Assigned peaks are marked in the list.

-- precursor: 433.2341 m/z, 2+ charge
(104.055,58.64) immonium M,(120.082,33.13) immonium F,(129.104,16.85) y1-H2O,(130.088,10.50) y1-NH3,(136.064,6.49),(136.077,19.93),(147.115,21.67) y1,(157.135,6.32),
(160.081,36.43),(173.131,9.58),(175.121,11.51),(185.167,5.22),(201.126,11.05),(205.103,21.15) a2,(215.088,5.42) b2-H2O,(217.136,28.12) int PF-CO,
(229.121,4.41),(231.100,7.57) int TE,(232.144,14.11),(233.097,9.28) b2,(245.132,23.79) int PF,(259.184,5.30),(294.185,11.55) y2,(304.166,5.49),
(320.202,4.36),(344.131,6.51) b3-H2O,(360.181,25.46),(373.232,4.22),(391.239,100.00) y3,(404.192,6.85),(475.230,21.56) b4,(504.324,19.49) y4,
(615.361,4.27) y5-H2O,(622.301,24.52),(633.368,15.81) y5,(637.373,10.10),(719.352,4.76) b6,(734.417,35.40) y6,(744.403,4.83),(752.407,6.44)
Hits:
1. MTEIPFK	99%
Elemental formula: C40H64N8O11S
Monoisotopic mass: 864.4415 Da
Protein match: GTPase Era (era, A0AB35G197)
Species: Leuconostoc gelidum

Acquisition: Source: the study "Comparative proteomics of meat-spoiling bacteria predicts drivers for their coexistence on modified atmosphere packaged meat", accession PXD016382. Conditions of this sample: material: bacterial cells; medium: meat simulation medium; time: exponential growth phase. The proteins had been digested by trypsin. Fragmentation was carried out by HCD, with Q Exactive HF-X as the instrument.